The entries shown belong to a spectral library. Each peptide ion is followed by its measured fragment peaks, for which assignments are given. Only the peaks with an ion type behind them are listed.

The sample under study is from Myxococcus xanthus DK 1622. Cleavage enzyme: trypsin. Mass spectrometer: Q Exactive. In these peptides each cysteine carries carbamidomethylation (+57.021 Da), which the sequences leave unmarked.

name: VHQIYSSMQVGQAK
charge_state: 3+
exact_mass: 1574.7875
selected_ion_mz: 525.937
peak_list:
  110.072: 17  # immonium H
  129.102: 46  # y1-H2O
  130.087: 21  # y1-NH3
  136.076: 100  # immonium Y
  147.113: 31  # y1
  201.124: 50  # y2-NH3
  218.150: 36  # y2
  237.135: 49  # b2
  365.194: 81  # b3
  403.230: 98  # y4
  478.277: 65  # b4
  502.299: 84  # y5
  613.333: 59  # y6-NH3
  630.361: 34  # y6
  641.343: 28  # b5
  797.397: 21  # b7-H2O
  815.411: 21  # b7
Match confidence: near certain, 99%

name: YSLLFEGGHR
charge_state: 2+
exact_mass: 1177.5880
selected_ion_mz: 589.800
peak_list:
  84.045: 3  # immonium E-H2O
  86.097: 100  # immonium L/I
  102.055: 4  # immonium E
  110.072: 8  # immonium H
  112.087: 2  # immonium R-NH3
  120.081: 25  # immonium F
  136.076: 54  # immonium Y
  173.128: 6  # internal SL-CO
  175.119: 31  # y1
  199.180: 12  # internal LL-CO
  201.123: 9  # internal SL
  223.108: 20  # a2
  227.175: 7  # internal LL
  233.092: 15  # b2-H2O
  233.164: 4  # internal LF-CO
  251.102: 26  # b2
  261.159: 5  # internal LF
  314.205: 6  # internal SLL
  346.176: 40  # b3-H2O
  351.670: 4  # y6^2
  364.186: 10  # b3
  369.199: 3  # y3
  408.211: 4  # y7^2
  409.196: 2  # y4-NH3
  426.220: 31  # y4
  464.755: 2  # y8^2
  537.253: 3  # y5-H2O
  555.263: 28  # y5
  685.310: 4  # y6-NH3
  702.331: 75  # y6
  798.392: 2  # y7-NH3
  815.415: 39  # y7
  928.500: 17  # y8
  1015.535: 12  # y9
Match confidence: near certain, 99%